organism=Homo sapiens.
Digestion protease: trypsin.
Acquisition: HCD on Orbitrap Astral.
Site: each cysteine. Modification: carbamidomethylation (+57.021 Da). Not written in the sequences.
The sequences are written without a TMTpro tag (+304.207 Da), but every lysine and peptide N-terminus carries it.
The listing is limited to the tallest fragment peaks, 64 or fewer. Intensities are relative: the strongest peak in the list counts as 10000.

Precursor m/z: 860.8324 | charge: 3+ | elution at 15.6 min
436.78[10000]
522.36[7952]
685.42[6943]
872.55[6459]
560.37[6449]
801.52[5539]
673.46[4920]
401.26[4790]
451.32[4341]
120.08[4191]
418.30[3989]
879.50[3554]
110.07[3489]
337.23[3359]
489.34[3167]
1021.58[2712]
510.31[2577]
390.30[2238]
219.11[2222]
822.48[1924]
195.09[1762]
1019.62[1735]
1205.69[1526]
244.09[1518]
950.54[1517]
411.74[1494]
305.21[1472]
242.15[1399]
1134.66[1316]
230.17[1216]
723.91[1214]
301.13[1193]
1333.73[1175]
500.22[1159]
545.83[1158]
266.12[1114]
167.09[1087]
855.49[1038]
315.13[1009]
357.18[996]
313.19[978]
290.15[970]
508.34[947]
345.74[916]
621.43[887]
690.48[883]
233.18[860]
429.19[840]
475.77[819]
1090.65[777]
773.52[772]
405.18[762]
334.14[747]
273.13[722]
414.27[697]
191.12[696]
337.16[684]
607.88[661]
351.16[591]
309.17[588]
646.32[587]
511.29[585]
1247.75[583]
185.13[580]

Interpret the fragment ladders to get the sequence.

From precursor m/z 860.8324 and charge 3+, the neutral mass comes to 2579.475 Da.

The y ladder begins at 19.018 (water plus a proton) and is read from the C-terminus:
y1 451.32: +432.30 = K(+304.21)
y2 522.36: +71.04 = A
y3 685.42: +163.06 = Y
y4 822.48: +137.06 = H
y5 879.50: +57.02 = G
y6 950.54: +71.04 = A
y7 1021.58: +71.04 = A
y8 1134.66: +113.08 = L/I
y9 1247.75: +113.09 = L/I
MH+ - last y ion: 1332.73 = residues left unassigned

Here is the b series, read from the N-terminus and starting from a proton (1.007):
b1 418.30: +417.29 = L/I with the terminal +304.21
b2 489.34: +71.04 = A
b3 560.37: +71.03 = A
b4 673.46: +113.09 = L/I
b5 801.52: +128.06 = Q
b6 872.55: +71.03 = A
b7 1019.62: +147.07 = F
b8 1090.65: +71.03 = A
b9 1205.69: +115.04 = D
b10 1333.73: +128.04 = Q

The sequence assigned to this spectrum is IAALQAFADQLIAAGHYAK, and its computed mass is 2579.472 Da. The ladders do not distinguish L from I.

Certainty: high, 99%
Interpreted peaks:
y1+: 451.32
y2+: 522.36
y3+: 685.42
y4+: 822.48
y4++: 411.74
y5+: 879.50
y6+: 950.54
y6++: 475.77
y7+: 1021.58
y7++: 511.29
y8+: 1134.66
y9+: 1247.75
b1+: 418.30
b2+: 489.34
b3+: 560.37
b4+: 673.46
b5+: 801.52
b6+: 872.55
b7+: 1019.62
b8+: 1090.65
b9+: 1205.69
b10+: 1333.73
a1+: 390.30
a5+: 773.52
internal GH-CO: 167.09
internal AL: 185.13
internal AF-CO: 191.12
internal GH: 195.09
internal AF: 219.11
internal LQ: 242.15
internal DQ: 244.09
internal AGH: 266.12
internal HY-CO: 273.13
internal AFA: 290.15
internal HY: 301.13
internal ALQ: 313.19
internal ADQ: 315.13
internal FAD: 334.14
internal AAGH: 337.16
internal DQL: 357.18
internal AFAD: 405.18
internal AGHY: 429.19
Imm-H: 110.07
Imm-F: 120.08
tag ion: 305.21